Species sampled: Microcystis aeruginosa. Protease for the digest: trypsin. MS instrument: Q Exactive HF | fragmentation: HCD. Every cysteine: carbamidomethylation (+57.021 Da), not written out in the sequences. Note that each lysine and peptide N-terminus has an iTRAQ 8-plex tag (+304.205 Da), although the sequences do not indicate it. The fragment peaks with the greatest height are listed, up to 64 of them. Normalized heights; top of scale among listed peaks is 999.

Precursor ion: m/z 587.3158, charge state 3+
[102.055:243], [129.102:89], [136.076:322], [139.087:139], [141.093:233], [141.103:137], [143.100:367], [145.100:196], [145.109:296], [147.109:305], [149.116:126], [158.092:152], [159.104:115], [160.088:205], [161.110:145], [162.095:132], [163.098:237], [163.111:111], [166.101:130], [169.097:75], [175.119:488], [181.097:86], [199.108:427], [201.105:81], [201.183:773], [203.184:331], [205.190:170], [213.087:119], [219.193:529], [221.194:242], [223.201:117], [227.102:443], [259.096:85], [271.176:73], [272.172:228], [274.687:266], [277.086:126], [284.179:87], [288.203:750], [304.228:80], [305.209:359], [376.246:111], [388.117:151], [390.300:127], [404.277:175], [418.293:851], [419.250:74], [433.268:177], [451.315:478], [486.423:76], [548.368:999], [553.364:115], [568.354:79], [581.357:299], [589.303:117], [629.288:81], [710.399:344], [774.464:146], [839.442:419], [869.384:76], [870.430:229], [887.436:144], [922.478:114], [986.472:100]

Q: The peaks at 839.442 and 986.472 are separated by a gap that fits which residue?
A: The interval measures 147.030 and matches methionine (M) with oxidation, residue mass 147.035.

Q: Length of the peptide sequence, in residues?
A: 9 residues in total.

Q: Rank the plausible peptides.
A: LYEEM[Oxidation]PEPK (confidence 99%)

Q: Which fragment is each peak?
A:
451.315 → y1
548.368 → y2
274.687 → y2^2
774.464 → y4
418.293 → b1
581.357 → b2
710.399 → b3
839.442 → b4
986.472 → b5
922.478 → b5-64
390.300 → a1
553.364 → a2
102.055 → imm(E)
136.076 → imm(Y)
305.209 → cleaved tag